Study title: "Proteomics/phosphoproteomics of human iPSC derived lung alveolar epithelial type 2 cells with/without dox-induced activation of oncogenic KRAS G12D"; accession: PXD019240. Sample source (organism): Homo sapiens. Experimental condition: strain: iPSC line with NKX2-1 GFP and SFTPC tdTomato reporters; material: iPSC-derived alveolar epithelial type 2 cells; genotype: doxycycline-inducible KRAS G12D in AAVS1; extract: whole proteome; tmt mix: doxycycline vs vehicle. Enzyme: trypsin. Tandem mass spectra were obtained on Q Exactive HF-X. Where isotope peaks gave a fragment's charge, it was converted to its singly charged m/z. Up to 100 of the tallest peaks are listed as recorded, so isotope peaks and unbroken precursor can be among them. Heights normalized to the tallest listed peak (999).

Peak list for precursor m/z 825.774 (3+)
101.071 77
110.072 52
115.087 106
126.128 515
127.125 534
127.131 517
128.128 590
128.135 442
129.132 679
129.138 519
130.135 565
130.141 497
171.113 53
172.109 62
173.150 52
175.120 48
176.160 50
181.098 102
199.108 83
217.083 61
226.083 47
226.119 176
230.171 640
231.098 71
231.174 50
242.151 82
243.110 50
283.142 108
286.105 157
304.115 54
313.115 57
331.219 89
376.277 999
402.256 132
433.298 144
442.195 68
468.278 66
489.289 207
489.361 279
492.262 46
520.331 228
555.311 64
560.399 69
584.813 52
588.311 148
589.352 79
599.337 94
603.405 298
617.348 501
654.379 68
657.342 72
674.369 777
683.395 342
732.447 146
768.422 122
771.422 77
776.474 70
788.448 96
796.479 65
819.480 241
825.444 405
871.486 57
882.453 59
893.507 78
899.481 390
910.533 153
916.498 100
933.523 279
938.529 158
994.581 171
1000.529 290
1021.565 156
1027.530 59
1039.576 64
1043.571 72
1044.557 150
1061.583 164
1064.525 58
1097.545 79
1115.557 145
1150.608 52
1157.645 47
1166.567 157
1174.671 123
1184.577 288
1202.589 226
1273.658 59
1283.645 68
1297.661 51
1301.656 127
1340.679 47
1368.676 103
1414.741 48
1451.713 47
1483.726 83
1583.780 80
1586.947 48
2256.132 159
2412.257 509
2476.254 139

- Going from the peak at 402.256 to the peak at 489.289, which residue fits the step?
  The observed gap, 87.033, agrees with the residue mass of serine (S), 87.032.

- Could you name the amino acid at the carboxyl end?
  Lysine, symbol K.

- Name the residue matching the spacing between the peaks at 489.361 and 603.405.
  A residue mass of 114.043, that of asparagine (N), matches the observed gap of 114.044.

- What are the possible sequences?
  (+229.16)-TASQGPQTDSVIQNSENIK(+229.16) - secure, 99%

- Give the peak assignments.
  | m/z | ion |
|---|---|
| 101.071 | imm. Q |
| 126.128 | tag reporter |
| 127.125 | tag reporter |
| 127.131 | tag reporter |
| 128.128 | tag reporter |
| 128.135 | tag reporter |
| 129.132 | tag reporter |
| 129.138 | tag reporter |
| 130.135 | tag reporter |
| 130.141 | tag reporter |
| 217.083 | TD internal |
| 226.119 | PQ internal |
| 230.171 | intact tag |
| 231.174 | intact tag isotope |
| 242.151 | IQ internal |
| 243.110 | QN internal |
| 283.142 | QGP internal |
| 286.105 | TDS-H2O internal |
| 304.115 | TDS internal |
| 331.219 | b1 |
| 376.277 | y1 |
| 402.256 | b2 |
| 442.195 | PQTD internal |
| 489.289 | b3 |
| 489.361 | y2 |
| 589.352 | a4 |
| 599.337 | b4-H2O |
| 603.405 | y3 |
| 617.348 | b4 |
| 657.342 | b5-NH3 |
| 674.369 | b5 |
| 732.447 | y4 |
| 771.422 | b6 |
| 819.480 | y5 |
| 871.486 | a7 |
| 882.453 | b7-NH3 |
| 899.481 | b7 |
| 916.498 | y6-NH3 |
| 933.523 | y6 |
| 1000.529 | b8 |
| 1043.571 | y7-H2O |
| 1044.557 | y7-NH3 |
| 1061.583 | y7 |
| 1097.545 | b9-H2O |
| 1115.557 | b9 |
| 1157.645 | y8-NH3 |
| 1174.671 | y8 |
| 1184.577 | b10-H2O |
| 1202.589 | b10 |
| 1273.658 | a11 |
| 1283.645 | b11-H2O |
| 1301.656 | b11 |
| 1414.741 | b12 |

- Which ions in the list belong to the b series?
  b1, b2, b3, b4, b5, b6, b7, b8, b9, b10, b11 and b12.